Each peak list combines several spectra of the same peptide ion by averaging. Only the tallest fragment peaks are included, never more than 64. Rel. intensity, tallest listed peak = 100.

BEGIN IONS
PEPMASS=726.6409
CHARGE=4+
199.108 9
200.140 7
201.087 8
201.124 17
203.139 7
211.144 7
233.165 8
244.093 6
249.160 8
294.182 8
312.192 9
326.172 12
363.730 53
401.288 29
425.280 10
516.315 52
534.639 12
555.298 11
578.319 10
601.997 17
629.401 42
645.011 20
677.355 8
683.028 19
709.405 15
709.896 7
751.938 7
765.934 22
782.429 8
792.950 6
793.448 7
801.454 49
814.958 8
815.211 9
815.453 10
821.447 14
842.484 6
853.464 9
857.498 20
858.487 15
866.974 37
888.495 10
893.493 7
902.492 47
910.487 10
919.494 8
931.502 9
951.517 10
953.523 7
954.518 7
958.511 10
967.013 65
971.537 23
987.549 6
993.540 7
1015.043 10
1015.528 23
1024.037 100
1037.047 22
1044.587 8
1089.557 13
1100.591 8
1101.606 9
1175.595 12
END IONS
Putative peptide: C[Pyro-carbamidomethyl]GIKINLHTQRLIAMAENMPIDILR (confidence 0.99)
Mods: cyclised carbamidomethylation on C1
Monoisotopic mass: 2902.5343 Da
Peak labels: int AE at 201.087 | int PI at 211.144 | int EN at 244.093 | b6-H2O++ at 326.172 | y6++ at 363.730 | y3 at 401.288 | y4 at 516.315 | b14+++ at 534.639 | b5 at 555.298 | b15+++ at 578.319 | b16+++ at 601.997 | y5 at 629.401 | b17+++ at 645.011 | b18+++ at 683.028 | b13++ at 765.934 | b7 at 782.429 | b14++ at 801.454 | y21+++ at 821.447 | y7 at 857.498 | y7 iso1 at 858.487 | b15++ at 866.974 | b16-H2O++ at 893.493 | b16++ at 902.492 | b24+++ at 910.487 | b8 at 919.494 | y8-H2O at 953.523 | y8-NH3 at 954.518 | b17++ at 967.013 | y8 at 971.537 | b18-NH3++ at 1015.528 | b18++ at 1024.037 | b19++ at 1089.557 | y9 at 1100.591 | y9 iso1 at 1101.606

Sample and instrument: Species sampled: Escherichia coli. MS/MS fragmentation: HCD.